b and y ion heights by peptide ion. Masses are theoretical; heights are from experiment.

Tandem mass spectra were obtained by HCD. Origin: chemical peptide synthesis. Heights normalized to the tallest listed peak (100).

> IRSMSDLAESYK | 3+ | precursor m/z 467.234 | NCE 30
147.113	24	y1
270.192	1	b2
288.152	2	b5++
299.148	5	y5++
310.176	10	y2
345.666	6	b6++
357.224	4	b3
397.208	23	y3
488.265	10	b4
526.251	29	y4
575.297	6	b5
597.288	57	y5
690.324	100	b6
710.372	10	y6
803.408	15	b7
825.399	2	y7
874.445	2	b8
912.431	1	y8

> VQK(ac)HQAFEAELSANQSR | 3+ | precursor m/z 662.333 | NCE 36
175.119	10	y1
228.134	5	b2
262.151	5	y2
332.182	2	b5++
367.701	6	b6++
390.210	3	y3
398.240	5	b3
441.235	3	b7++
504.252	16	y4
505.756	8	b8++
535.299	8	b4
541.275	7	b9++
575.290	26	y5
605.796	2	b10++
662.322	100	y6
734.394	18	b6
775.406	41	y7
881.463	9	b7
904.448	20	y8
975.485	17	y9
1010.505	11	b8
1081.542	9	b9
1104.528	5	y10
1210.585	8	b10

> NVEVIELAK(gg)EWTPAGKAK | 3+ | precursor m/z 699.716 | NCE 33
147.113	12	y1
214.119	56	b2
218.150	14	y2
286.182	7	y6++
343.161	37	b3
346.245	5	y3
403.266	15	y4
442.230	12	b4
474.303	3	y5
571.356	100	y6
615.336	13	y10++
650.854	14	y11++
672.404	33	y7
684.356	5	b6
707.396	22	y12++
771.917	25	y13++
812.422	3	b13++
828.459	42	y14++
858.483	36	y8
877.994	20	y15++
942.515	52	y16++
987.526	42	y9
992.049	3	y17++
1229.664	28	y10
1300.701	25	y11
1413.785	9	y12
1542.828	5	y13

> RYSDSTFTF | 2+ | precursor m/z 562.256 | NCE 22
166.086	45	y1
267.134	73	y2
414.202	4	y3
429.193	7	b7++
479.717	42	b8++
522.231	3	b4
609.263	3	b5
710.310	28	b6
857.379	100	b7
958.427	50	b8

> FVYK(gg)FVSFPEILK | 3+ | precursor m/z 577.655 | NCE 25
147.113	4	y1
247.144	43	b2
300.192	17	y5++
373.726	9	y6++
417.242	6	y7++
449.745	10	b6++
599.376	74	y5
652.345	19	b4
661.379	7	y10++
742.911	92	y11++
746.445	26	y6
792.445	10	y12++
799.414	17	b5
833.477	100	y7
898.482	9	b6
932.545	16	y8
985.514	8	b7
1079.614	15	y9

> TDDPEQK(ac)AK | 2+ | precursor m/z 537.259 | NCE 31
147.113	7	y1
217.082	40	b2
218.150	6	y2
332.109	30	b3
371.708	54	y6++
388.255	13	y3
429.162	1	b4
429.222	11	y7++
516.314	15	y4
645.357	18	y5
742.409	100	y6
857.436	37	y7
972.463	9	y8